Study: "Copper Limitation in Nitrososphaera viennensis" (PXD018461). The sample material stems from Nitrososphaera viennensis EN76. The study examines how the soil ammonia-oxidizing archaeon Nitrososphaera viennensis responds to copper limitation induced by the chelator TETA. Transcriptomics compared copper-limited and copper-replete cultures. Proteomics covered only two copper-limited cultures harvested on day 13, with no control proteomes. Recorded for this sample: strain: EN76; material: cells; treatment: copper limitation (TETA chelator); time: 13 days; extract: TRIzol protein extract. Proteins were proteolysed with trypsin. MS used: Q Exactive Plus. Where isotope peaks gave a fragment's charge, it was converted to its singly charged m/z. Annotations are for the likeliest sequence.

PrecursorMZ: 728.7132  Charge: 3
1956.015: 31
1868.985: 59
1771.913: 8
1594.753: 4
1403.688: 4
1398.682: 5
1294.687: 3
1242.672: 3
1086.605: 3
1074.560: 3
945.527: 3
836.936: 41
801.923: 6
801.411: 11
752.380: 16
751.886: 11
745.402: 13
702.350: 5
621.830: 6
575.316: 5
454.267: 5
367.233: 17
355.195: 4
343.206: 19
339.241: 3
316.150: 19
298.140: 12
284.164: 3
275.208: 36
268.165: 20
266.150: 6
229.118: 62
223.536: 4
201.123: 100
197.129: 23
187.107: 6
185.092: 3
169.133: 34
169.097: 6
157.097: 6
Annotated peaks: y2 275.21, y5 575.32, y13 1403.69, y13++ 702.35, y14++ 751.89, y15++ 801.41, y16++ 836.94, y18 1868.99, y19 1956.02, b2 229.12, b3 316.15, y3-NH3++ 187.11, b3-H2O 298.14, a2 201.12, int. VG 157.10, int. PV-CO 169.13, int. SP 185.09, int. PV 197.13, int. PVA 268.17, int. SPVA 355.20, int. PVAV 367.23
Best match: DLSPVAVVSAVGDRQDQGDKK [0.90]
Modified residues: none | Calculated monoisotopic mass: 2183.1182 Da | Matched intensity: 81% | Taxon: Nitrososphaera viennensis | Observed mass: 2183.118 Da | Stretches of unproven order: D1-L2, P4-V5, S9-D16, Q17-D19